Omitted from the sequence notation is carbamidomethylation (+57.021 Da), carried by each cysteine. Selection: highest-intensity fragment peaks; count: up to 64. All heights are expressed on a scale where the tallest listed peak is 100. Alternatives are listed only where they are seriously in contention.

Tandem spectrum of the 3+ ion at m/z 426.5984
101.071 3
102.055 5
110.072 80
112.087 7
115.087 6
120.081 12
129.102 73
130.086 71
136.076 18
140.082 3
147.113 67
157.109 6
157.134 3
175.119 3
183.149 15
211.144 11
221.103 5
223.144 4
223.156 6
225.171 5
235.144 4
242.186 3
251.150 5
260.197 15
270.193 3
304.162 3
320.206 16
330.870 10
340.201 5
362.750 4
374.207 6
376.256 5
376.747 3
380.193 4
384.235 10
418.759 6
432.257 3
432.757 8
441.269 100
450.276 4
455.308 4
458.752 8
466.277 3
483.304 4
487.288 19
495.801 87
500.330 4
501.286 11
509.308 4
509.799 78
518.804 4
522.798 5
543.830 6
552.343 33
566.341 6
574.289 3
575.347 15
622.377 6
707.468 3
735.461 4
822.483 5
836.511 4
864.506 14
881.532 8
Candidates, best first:
- RINVRIEHIK - 99%
Molecular formula: C56H100N20O14
Calculated mass: 1276.7728 Da
Precursor error: +0.5 ppm
Source protein: Large ribosomal subunit protein eL21 (Rpl21, O09167)
Location: 88-97
Organism: Mus musculus
Interpreted peaks:
101.071 3 none
102.055 5 imm. E
110.072 80 imm. H
112.087 7 imm. R-17
115.087 6 none
120.081 12 none
129.102 73 y1-18
130.086 71 y1-17
136.076 18 none
140.082 3 none
147.113 67 y1
157.109 6 none
157.134 3 none
175.119 3 none
183.149 15 none
211.144 11 none
221.103 5 none
223.144 4 none
223.156 6 internal HI-28
225.171 5 none
235.144 4 none
242.186 3 y2-18
251.150 5 internal HI
260.197 15 y2
270.193 3 b2
304.162 3 none
320.206 16 b5^2+
330.870 10 none
340.201 5 none
362.750 4 none
374.207 6 none
376.256 5 none
376.747 3 b6^2+
380.193 4 internal IEH
384.235 10 b3
418.759 6 none
432.257 3 none
432.757 8 b7-17^2+
441.269 100 b7^2+
450.276 4 none
455.308 4 a4
458.752 8 none
466.277 3 b4-17
483.304 4 b4
487.288 19 none
495.801 87 none
500.330 4 none
501.286 11 b8-17^2+
509.308 4 none
509.799 78 b8^2+
518.804 4 none
522.798 5 none
543.830 6 none
552.343 33 y9-18^2+
566.341 6 b9^2+
574.289 3 none
575.347 15 none
622.377 6 b5-17
707.468 3 none
735.461 4 b6-17
822.483 5 none
836.511 4 none
864.506 14 b7-17
881.532 8 b7

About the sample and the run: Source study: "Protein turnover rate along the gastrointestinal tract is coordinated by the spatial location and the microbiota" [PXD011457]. Sample species: Mus musculus. The protease used was trypsin. The spectra were recorded with HCD fragmentation.